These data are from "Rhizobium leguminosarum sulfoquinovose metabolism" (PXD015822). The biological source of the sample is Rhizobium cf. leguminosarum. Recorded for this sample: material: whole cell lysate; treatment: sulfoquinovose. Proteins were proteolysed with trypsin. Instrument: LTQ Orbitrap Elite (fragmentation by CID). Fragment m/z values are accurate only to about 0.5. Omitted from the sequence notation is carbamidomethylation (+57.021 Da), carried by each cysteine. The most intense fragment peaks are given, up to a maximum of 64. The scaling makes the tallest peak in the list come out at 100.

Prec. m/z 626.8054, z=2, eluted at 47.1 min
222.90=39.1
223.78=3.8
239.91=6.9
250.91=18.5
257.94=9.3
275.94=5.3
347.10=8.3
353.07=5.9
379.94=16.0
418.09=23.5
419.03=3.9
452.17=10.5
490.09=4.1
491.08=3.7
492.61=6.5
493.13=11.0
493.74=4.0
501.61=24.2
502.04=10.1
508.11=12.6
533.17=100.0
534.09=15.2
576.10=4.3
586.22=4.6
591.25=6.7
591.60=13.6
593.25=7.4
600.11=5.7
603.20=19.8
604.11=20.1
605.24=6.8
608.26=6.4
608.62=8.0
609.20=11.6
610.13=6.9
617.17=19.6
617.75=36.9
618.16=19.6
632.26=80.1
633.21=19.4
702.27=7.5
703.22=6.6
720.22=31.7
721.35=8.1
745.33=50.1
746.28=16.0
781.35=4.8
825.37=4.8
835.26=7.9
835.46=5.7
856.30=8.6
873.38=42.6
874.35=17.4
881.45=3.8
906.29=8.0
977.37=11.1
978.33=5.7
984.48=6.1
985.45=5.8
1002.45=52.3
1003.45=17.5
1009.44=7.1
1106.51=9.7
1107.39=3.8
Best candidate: SYEQLVDAAEK
Certainty: confident
Monoisotopic mass: 1251.5983 Da; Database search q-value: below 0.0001
Annotated peaks: y2 275.94; y3 347.10; y4 418.09; y5 533.17; y6 632.26; y7 745.33; y8 873.38; y9 1002.45; y9^2+ 501.61; b2 250.91; b3 379.94; b4 508.11; b6 720.22; b7 835.26; b8 906.29; b9 977.37; b10 1106.51; y8-NH3 856.30; y9-H2O 984.48; b4-H2O 490.09; b5-H2O 603.20; b5-NH3 604.11; b6-H2O 702.27; a2 222.90; a5 593.25; precursor-H2O^2+ 617.75; y4 iso1 419.03; y5 iso1 534.09; b5-NH3 iso1 605.24; y6 iso1 633.21; b6 iso1 721.35; y7 iso1 746.28; y8 iso1 874.35; b9 iso1 978.33; y9 iso1 1003.45; b10 iso1 1107.39